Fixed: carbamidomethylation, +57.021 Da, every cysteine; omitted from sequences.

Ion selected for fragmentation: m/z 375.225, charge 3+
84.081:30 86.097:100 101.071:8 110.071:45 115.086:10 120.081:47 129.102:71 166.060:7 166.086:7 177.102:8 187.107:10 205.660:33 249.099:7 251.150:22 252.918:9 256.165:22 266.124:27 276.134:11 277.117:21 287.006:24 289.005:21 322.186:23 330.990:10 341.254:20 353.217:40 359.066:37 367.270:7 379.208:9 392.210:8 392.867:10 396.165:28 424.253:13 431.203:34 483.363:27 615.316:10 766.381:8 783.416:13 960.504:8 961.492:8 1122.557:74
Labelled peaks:
  84.08 K-NH3 immonium
  86.10 L/I immonium
  101.07 Q immonium
  110.07 H immonium
  120.08 F immonium
  166.09 y1
  256.17 internal AAI
  276.13 y2-H2O
  277.12 y2-NH3
  322.19 internal AIH
  341.25 b3
  353.22 internal PAAI
  379.21 internal IHQ
  392.21 y7(2+)
  431.20 y3
  766.38 y7-NH3
  783.42 y7
Best hit: IKVPAAIHQF
Confidence: 0.80
Could also be: -
Neutral mass: 1122.653 Da

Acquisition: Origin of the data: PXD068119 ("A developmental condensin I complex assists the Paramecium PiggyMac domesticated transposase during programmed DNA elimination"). Organism(s): Paramecium tetraurelia. Proteolysis: trypsin. MS instrument: timsTOF Pro 2.